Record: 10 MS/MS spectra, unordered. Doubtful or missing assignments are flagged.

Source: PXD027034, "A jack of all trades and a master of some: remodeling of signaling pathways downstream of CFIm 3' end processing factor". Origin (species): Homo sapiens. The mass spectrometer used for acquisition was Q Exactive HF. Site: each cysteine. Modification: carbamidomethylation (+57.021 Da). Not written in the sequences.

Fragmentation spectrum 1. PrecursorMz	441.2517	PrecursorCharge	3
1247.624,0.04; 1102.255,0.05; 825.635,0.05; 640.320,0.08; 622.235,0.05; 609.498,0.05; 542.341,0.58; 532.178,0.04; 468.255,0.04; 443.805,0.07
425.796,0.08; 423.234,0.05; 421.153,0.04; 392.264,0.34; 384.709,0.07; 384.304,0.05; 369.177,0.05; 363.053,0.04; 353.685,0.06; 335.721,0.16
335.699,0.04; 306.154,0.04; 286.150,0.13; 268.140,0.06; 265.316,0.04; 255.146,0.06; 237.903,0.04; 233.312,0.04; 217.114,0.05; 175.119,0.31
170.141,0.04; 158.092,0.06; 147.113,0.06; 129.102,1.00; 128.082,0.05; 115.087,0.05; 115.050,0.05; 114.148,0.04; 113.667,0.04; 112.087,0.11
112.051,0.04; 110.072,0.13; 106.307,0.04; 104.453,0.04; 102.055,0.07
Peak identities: none
Proposed sequence: unknown
Neutral mass: 1320.733 Da

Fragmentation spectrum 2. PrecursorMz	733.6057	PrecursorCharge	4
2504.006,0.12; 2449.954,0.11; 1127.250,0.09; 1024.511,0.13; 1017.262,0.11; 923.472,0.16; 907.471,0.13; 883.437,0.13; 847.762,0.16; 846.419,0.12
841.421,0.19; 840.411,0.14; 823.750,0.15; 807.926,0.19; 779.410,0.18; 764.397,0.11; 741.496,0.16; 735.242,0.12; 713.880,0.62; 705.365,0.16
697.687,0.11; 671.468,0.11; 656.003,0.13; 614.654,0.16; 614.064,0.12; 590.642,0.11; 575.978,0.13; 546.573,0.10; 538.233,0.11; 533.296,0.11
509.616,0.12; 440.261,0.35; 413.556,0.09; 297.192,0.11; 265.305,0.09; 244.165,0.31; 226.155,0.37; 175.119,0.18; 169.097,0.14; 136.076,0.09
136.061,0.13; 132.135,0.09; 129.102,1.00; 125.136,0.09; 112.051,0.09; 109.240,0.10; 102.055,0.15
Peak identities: none
Proposed sequence: none found
Neutral mass: 2930.394 Da

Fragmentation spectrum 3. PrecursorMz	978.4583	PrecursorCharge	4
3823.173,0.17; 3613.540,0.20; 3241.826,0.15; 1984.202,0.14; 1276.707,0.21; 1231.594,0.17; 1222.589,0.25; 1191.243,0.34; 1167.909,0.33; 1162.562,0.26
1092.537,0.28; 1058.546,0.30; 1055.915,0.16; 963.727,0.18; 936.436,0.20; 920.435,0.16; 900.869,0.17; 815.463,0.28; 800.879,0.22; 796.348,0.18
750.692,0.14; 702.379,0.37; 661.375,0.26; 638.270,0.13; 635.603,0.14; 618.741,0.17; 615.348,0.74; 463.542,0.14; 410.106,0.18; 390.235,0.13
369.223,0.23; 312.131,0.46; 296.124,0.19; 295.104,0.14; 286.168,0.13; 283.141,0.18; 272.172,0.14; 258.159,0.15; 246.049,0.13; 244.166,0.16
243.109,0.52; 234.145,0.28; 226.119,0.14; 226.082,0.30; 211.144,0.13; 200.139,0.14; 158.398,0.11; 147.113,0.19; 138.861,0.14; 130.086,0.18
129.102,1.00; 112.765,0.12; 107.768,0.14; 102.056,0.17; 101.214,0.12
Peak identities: none
Proposed sequence: no peptide assigned
Neutral mass: 3909.804 Da

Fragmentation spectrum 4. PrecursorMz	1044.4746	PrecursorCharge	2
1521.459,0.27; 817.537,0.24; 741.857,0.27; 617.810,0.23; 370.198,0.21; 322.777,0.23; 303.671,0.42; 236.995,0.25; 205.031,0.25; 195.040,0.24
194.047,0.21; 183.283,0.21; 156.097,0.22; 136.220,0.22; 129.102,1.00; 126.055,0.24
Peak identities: none
Proposed sequence: unassigned
Neutral mass: 2086.935 Da

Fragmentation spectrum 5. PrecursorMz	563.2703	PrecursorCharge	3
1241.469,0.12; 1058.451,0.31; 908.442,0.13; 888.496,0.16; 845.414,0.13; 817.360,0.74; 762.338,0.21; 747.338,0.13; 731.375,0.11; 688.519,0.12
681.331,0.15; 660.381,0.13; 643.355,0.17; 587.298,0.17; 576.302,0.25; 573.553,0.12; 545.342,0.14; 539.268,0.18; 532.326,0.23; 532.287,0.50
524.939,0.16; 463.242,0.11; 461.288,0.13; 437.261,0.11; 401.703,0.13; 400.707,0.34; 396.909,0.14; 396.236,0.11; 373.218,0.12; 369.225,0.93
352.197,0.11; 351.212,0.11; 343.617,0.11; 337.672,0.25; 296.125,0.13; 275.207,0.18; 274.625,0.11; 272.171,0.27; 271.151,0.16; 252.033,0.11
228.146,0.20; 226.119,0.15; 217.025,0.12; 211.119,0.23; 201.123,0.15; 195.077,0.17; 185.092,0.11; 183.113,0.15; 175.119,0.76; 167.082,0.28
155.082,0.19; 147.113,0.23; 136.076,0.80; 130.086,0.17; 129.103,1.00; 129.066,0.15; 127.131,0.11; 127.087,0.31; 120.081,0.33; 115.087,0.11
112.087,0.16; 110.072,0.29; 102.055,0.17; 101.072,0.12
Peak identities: y1 147.113; y2 275.207; y3 461.288; y4 532.326; y5 660.381; y7 888.496; b2 271.151; b2++ 136.076; y1-H2O 129.103; y1-NH3 130.086; y5-NH3 643.355; b5-H3PO4 539.268; b7-H3PO4 817.360; b12-H2O++ 762.338; imm Q 101.072; imm R-NH3 112.087
Proposed sequence: NRAQS[+79.9663]YDIQAWKK, probable
Modified residues: phosphorylation on S5 | Calculated mass: 1686.7879 Da | Neutral mass: 1686.789 Da

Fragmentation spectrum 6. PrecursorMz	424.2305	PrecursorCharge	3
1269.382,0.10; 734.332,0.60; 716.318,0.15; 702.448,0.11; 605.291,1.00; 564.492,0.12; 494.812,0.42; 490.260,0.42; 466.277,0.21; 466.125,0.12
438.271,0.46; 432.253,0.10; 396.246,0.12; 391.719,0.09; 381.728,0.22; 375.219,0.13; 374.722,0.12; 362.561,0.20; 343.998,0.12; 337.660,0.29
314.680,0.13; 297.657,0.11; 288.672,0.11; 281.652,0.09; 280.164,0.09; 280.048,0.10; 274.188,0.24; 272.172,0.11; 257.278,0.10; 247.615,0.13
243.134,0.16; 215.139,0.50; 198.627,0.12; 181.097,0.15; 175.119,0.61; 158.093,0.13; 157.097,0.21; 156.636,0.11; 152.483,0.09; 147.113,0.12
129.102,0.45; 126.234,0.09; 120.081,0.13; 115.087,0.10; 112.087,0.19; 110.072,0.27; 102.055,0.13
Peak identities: none
Proposed sequence: not identified
Neutral mass: 1269.670 Da

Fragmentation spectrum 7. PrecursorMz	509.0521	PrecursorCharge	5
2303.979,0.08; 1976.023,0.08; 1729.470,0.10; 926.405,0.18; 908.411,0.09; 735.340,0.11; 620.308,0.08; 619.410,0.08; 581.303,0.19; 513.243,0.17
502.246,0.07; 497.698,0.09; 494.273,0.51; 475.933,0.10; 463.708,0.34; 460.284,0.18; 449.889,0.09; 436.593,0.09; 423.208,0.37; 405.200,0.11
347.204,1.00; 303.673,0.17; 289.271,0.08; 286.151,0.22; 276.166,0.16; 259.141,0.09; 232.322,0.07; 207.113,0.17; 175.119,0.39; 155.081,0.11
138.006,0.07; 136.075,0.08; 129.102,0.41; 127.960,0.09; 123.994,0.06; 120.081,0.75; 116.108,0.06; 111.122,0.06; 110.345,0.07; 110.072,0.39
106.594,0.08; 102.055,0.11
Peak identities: none
Proposed sequence: unassigned
Neutral mass: 2540.224 Da

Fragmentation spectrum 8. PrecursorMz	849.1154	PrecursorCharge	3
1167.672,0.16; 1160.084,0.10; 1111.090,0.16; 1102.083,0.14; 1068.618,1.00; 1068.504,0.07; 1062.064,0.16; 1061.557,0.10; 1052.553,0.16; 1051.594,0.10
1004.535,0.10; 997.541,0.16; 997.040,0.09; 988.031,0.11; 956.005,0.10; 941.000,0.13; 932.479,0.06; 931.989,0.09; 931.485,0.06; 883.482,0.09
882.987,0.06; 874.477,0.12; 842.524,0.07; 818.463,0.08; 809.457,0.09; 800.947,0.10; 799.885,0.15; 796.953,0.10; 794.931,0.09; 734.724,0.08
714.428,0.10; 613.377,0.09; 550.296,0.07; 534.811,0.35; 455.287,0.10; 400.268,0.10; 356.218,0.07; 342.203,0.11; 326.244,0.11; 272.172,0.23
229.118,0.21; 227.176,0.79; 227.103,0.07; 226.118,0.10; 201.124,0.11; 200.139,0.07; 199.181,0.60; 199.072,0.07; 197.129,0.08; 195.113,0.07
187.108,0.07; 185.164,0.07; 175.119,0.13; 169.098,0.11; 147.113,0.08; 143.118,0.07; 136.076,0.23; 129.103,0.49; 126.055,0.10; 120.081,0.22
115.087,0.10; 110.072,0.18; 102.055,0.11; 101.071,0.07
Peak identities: y1 175.119; y2 272.172; y3 400.268; y5 613.377; y6 714.428; y7 842.524; y9 1068.618; y9++ 534.811; y10 1167.672; y20++ 1160.084; b2 227.176; b3 326.244; b4 455.287; y9-NH3 1051.594; y15-H3PO4++ 818.463; y16-H3PO4++ 882.987; y18-H3PO4++ 997.040; y19-H3PO4++ 1061.557; y20-H3PO4++ 1111.090; a2 199.181; internal VP 197.129; internal VE-CO 201.124; internal PE 227.103; internal VE 229.118; internal LVE 342.203; imm Q 101.071; imm E 102.055; y16-H3PO4++ isotope 883.482; y18-H3PO4++ isotope 997.541; y19-H3PO4++ isotope 1062.064
Proposed sequence: ILVELDETS[+79.9663]QGLVPEKTNVKPR, uncertain; else ILVELDET[+79.9663]SQGLVPEKTNVKPR, uncertain
Neutral mass: 2544.324 Da

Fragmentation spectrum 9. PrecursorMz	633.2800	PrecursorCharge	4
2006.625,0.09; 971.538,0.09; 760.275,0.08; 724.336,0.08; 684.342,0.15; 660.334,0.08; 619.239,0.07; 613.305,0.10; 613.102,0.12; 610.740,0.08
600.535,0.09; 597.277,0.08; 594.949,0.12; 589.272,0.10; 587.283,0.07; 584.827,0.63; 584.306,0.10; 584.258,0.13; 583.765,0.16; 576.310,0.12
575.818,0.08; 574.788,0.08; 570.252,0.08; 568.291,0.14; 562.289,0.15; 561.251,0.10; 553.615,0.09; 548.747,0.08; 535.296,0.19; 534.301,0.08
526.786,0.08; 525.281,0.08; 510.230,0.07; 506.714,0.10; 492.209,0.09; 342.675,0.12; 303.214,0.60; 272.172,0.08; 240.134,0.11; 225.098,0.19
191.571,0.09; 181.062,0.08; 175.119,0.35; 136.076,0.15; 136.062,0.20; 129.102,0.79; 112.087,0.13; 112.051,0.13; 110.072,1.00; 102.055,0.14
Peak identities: none
Proposed sequence: no confident match
Neutral mass: 2529.091 Da

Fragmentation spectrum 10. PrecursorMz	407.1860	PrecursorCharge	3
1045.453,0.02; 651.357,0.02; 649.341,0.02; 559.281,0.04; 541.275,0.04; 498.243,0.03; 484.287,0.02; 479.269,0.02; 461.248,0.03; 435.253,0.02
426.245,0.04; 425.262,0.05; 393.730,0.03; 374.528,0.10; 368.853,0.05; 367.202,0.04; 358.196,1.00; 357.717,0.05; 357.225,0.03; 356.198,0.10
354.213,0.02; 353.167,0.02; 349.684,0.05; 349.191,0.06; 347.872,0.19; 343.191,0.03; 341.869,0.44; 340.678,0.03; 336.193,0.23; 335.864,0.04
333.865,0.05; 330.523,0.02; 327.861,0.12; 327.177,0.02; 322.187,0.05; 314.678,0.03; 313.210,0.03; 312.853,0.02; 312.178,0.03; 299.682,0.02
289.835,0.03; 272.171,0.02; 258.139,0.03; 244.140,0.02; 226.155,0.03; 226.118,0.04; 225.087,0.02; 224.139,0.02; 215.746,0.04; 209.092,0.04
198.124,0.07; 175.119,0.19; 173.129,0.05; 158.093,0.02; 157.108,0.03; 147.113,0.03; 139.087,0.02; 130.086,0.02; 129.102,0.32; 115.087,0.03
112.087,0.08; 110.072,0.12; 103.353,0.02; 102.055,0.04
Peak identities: none
Proposed sequence: unknown
Neutral mass: 1218.536 Da